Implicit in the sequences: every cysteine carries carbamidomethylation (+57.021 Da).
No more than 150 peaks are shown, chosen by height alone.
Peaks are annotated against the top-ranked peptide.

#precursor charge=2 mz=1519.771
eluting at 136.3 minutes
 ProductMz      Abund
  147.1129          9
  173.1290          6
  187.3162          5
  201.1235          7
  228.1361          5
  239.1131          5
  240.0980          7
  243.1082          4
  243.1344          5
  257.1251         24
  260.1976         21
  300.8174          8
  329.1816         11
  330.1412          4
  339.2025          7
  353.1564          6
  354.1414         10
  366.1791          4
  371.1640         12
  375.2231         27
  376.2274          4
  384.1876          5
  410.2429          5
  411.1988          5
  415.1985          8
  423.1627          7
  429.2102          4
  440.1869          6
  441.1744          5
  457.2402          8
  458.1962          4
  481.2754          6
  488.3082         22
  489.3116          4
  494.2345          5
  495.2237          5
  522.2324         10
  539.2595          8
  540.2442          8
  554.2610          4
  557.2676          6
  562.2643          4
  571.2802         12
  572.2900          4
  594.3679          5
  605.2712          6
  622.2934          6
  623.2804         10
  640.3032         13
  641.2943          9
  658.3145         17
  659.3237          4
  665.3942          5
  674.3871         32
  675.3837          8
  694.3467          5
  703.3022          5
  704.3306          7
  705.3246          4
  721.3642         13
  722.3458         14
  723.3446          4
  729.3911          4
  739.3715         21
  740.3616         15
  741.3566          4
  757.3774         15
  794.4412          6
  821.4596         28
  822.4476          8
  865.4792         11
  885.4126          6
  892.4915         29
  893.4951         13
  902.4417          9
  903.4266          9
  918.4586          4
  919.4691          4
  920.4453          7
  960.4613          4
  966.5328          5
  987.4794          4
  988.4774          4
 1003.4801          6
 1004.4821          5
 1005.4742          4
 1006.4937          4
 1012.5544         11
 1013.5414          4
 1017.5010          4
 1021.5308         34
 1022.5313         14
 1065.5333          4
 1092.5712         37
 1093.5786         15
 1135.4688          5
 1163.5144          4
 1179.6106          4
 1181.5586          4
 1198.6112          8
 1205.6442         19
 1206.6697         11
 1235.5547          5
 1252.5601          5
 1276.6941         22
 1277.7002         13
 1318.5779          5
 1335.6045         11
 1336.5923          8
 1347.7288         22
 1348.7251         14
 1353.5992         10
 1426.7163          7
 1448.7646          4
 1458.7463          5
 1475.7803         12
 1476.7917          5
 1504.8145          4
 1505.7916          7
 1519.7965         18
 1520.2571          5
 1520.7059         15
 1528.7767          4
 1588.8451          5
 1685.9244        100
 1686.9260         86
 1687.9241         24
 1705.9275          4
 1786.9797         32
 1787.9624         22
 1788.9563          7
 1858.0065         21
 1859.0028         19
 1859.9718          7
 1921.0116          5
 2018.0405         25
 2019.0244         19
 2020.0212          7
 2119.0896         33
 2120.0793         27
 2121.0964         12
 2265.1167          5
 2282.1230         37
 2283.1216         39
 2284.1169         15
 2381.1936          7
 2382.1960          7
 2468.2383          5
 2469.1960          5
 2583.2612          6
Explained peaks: 147.1129 -> y1+, 260.1976 -> y2+, 375.2231 -> y3+, 488.3082 -> y4+, 674.3871 -> y5+, 821.4596 -> y6+, 892.4915 -> y7+, 1021.5308 -> y8+, 1092.5712 -> y9+, 1205.6442 -> y10+, 1276.6941 -> y11+, 1347.7288 -> y12+, 1475.7803 -> y13+, 1685.9244 -> y15+, 1786.9797 -> y16+, 1858.0065 -> y17+, 2018.0405 -> y18+, 2119.0896 -> y19+, 2282.1230 -> y20+, 2381.1936 -> y21+, 2468.2383 -> y22+, 201.1235 -> b2+, 329.1816 -> b3+, 457.2402 -> b4+, 571.2802 -> b5+, 658.3145 -> b6+, 757.3774 -> b7+, 920.4453 -> b8+, 1252.5601 -> b11+, 1353.5992 -> b12+, 1458.7463 -> y13-NH3+, 729.3911 -> y13-H2O++, 2265.1167 -> y20-NH3+, 554.2610 -> b5-NH3+, 640.3032 -> b6-H2O+, 641.2943 -> b6-NH3+, 739.3715 -> b7-H2O+, 740.3616 -> b7-NH3+, 902.4417 -> b8-H2O+, 903.4266 -> b8-NH3+, 1003.4801 -> b9-H2O+, 1163.5144 -> b10-H2O+, 1335.6045 -> b12-H2O+, 173.1290 -> a2+, 228.1361 -> int(VQ), 243.1082 -> int(QN), 257.1251 -> int(QQ), 330.1412 -> int(QNS), 339.2025 -> int(PLQ), 371.1640 -> int(QQN), 415.1985 -> int(WID), 429.2102 -> int(QNSV), 458.1962 -> int(QQNS), 481.2754 -> int(PLQAA), 562.2643 -> int(FWID), 376.2274 -> y3+ M+1, 489.3116 -> y4+ M+1, 659.3237 -> b6+ M+1, 893.4951 -> y7+ M+1, 1004.4821 -> b9-H2O+ M+1, 1022.5313 -> y8+ M+1, 1093.5786 -> y9+ M+1, 1277.7002 -> y11+ M+1, 1348.7251 -> y12+ M+1, 1476.7917 -> y13+ M+1, 1686.9260 -> y15+ M+1, 1687.9241 -> y15+ M+2, 1859.0028 -> y17+ M+1, 2120.0793 -> y19+ M+1, 2121.0964 -> y19+ M+2, 2283.1216 -> y20+ M+1, 2284.1169 -> y20+ M+2, 2382.1960 -> y21+ M+1
Interpretation: TVQQNSVYTCATPLQAALAEAFWIDIK, high
Modifications: only the fixed ones
Bonds covered: 24 of 26
Neutral mass: 3037.527 Da
Stretches of unproven order: T1-V2, P13-L14
Apparently also in the isolation window: ELLFSVDNSISQSIGGVILFHETLYQK/2 at m/z 1519.30, with 243.1344 -> b2+, 918.4586 -> b8+, 1065.5333 -> y8+, 1504.8145 -> y13+, 1859.9718 -> b18+

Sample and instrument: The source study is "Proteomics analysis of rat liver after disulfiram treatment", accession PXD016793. Organism of origin: Rattus norvegicus. Sample details: strain: Sprague-Dawley; material: liver; treatment: disulfiram; dose: 100 mg/kg body weight; medium: standard diet; time: 12 weeks. Digestion: trypsin. The instrument was Q Exactive, and the fragmentation method was HCD.